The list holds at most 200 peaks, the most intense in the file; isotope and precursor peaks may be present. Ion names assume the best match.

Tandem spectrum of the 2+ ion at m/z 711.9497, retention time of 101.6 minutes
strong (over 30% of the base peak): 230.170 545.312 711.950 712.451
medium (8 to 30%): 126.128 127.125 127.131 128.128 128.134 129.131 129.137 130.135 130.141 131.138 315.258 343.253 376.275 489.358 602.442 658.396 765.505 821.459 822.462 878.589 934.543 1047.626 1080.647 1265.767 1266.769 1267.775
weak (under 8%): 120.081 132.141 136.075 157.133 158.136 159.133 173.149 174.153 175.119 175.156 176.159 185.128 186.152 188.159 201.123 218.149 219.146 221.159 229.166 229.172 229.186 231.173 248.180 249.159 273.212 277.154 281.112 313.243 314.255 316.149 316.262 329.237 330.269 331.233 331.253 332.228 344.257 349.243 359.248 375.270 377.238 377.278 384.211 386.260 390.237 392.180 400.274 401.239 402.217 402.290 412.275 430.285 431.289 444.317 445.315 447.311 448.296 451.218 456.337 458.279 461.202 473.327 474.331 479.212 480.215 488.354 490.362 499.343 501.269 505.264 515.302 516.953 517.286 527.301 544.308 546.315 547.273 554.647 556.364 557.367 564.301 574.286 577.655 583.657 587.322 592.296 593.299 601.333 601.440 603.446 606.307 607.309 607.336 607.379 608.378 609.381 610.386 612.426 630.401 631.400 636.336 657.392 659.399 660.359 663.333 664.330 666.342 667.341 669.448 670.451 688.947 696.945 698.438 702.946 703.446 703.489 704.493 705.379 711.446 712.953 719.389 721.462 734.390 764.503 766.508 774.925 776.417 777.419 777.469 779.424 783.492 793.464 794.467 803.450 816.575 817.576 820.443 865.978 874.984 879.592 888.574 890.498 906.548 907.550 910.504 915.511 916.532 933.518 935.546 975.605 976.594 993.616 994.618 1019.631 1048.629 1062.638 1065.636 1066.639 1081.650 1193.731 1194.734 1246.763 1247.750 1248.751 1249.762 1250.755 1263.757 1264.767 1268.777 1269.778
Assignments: 126.13 = tag reporter; 127.13 = tag reporter; 127.13 = tag reporter; 128.13 = tag reporter; 128.13 = tag reporter; 129.13 = tag reporter; 129.14 = tag reporter; 130.14 = tag reporter; 130.14 = tag reporter; 131.14 = tag reporter; 132.14 = tag reporter isotope; 136.08 = imm. Y; 230.17 = intact tag; 231.17 = intact tag isotope; 249.16 = internal IY-CO; 277.15 = internal IY; 315.26 = a1; 316.15 = internal SDI; 316.26 = a1 isotope; 343.25 = b1; 344.26 = b1 isotope; 359.25 = y1-NH3; 376.28 = y1; 377.28 = y1 isotope; 390.24 = internal IYI; 392.18 = internal DIY; 402.29 = a2; 412.28 = b2-H2O; 430.29 = b2; 431.29 = b2 isotope; 479.21 = internal SDIY; 480.22 = internal SDIY isotope; 489.36 = y2; 490.36 = y2 isotope; 505.26 = internal DIYI; 527.30 = b3-H2O; 545.31 = b3; 546.32 = b3 isotope; 602.44 = y3; 603.45 = y3 isotope; 630.40 = a4; 631.40 = a4 isotope; 658.40 = b4; 659.40 = b4 isotope; 702.95 = parent-H2O(2+); 703.45 = parent-H2O(2+) isotope; 711.95 = parent(2+); 712.45 = parent(2+) isotope; 712.95 = parent(2+) 2nd isotope; 765.51 = y4; 766.51 = y4 isotope; 793.46 = a5; 794.47 = a5 isotope; 803.45 = b5-H2O; 821.46 = b5; 822.46 = b5 isotope; 878.59 = y5; 879.59 = y5 isotope; 906.55 = a6; 907.55 = a6 isotope; 916.53 = b6-H2O; 934.54 = b6; 935.55 = b6 isotope; 975.61 = y6-H2O; 976.59 = y6-NH3; 993.62 = y6; 994.62 = y6 isotope; 1019.63 = a7; 1047.63 = b7; 1048.63 = b7 isotope; 1062.64 = y7-H2O; 1080.65 = y7; 1081.65 = y7 isotope
Hits:
- (+229.16)-LSDIYIIK(+229.16) | near certain, 99%
Calculated mass: 1421.8899 Da
Error: -3.6 ppm
Cleavages seen: 7 of 7
Protein's organism: Drosophila melanogaster
Order not shown by the fragments: none
Probably co-isolated: (+229.16)-FNDLTLIK(+229.16), charge 2, m/z 711.44; its peaks: 606.31 = b3; 703.49 = y4; 719.39 = b4; 816.58 = y5; 820.44 = b5; 933.52 = b6

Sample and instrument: The sample was prepared from Drosophila melanogaster. The sample was digested using trypsin. Instrument: Orbitrap Fusion; fragmentation: HCD.